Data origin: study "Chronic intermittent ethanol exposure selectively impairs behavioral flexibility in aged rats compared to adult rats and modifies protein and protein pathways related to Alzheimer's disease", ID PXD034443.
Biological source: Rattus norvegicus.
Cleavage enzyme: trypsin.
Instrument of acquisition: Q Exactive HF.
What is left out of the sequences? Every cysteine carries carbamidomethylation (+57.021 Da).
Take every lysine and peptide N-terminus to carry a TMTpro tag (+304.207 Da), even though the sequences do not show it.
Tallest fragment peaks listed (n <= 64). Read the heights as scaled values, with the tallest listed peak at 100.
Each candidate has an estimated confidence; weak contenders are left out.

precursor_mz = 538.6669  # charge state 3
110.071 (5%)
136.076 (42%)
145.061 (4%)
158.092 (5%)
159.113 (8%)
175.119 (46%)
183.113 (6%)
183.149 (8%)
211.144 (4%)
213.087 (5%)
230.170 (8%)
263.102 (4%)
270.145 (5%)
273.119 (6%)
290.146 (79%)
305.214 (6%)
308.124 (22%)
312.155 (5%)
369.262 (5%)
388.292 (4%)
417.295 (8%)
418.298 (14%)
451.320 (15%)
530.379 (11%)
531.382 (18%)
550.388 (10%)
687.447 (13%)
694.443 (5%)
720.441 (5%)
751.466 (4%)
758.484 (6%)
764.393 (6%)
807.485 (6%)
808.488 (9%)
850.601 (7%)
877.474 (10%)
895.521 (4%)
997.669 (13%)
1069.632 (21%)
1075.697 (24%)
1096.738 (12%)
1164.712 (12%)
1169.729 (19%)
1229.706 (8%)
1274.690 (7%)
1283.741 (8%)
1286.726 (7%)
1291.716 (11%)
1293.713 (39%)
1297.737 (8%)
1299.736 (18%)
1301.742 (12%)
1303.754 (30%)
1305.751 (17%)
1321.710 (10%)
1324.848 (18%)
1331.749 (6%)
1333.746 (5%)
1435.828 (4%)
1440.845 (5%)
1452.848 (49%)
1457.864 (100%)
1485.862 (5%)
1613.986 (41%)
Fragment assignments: {"y_1 +R": 175.12, "y_2 +D": 290.15, "y_6": 764.39, "y_7 +L": 877.47, "b_1 2+ +K": 369.26, "b_2 +L": 850.60, "b_3 +F": 997.67, "b_4 +V": 1096.74, "b_6 +LD": 1324.85, "b_7 2+ +D": 720.44, "y_1-NH3": 158.09, "y_2-NH3": 273.12, "b_2-NH3 2+": 417.30, "parent": 1613.99, "cleaved tag": 305.21}
Sequence: KLFVLDDR
Conf.: very high
Chemical formula: C62[13C]14H126N14[15N]4O19
Calculated mass: 1612.9798 Da
Share of listed intensity explained: 29%
Neutral mass: 1612.979 Da
Order taken from the database: L5-D6